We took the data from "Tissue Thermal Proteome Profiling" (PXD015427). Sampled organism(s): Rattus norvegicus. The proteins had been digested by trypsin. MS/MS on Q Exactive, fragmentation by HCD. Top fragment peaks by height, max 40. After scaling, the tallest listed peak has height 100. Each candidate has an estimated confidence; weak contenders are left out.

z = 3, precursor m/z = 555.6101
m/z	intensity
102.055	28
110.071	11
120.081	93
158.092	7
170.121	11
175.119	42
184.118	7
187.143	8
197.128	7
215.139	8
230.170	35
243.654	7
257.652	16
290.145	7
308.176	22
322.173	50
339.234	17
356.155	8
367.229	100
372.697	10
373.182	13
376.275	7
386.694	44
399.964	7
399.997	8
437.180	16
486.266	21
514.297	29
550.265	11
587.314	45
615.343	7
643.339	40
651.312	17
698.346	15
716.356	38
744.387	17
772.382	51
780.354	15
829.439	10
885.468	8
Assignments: 175.12 = y1 +R, 290.15 = y2 +D, 437.18 = y3 +M(ox), 550.27 = y4 +I, 651.31 = y5 +T, 780.35 = y6 +E, 367.23 = b1 +(tmt)-H, 184.12 = b1²⁺, 514.30 = b2 +F, 257.65 = b2²⁺, 643.34 = b3 +E, 322.17 = b3²⁺, 772.38 = b4 +E, 386.69 = b4²⁺, 885.47 = b5 +L, 158.09 = y1-NH3, 373.18 = y3-CH4SO, 486.27 = y4-CH4SO, 587.31 = y5-CH4SO, 716.36 = y6-CH4SO, 829.44 = y7-CH4SO, 339.23 = a1, 615.34 = a3, 744.39 = a4, 187.14 = int. TI-CO, 197.13 = int. TI-H2O, 215.14 = int. TI, 102.06 = immonium E, 110.07 = immonium H, 120.08 = immonium F, 230.17 = cleaved tag
Candidate peptides: {"(tmt)-HFEELETIM(ox)DR": 0.99}
Mods: a TMT 6/10/11-plex tag on the N-terminus and oxidation on M9
Formula: C69[13C]4H114N17[15N]O24S
Calculated monoisotopic mass: 1663.8079 Da
Error: +0.4 ppm
Cleavages seen: 10 of 10
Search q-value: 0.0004
Observed mass: 1663.808 Da
Residues whose order the peaks leave open: none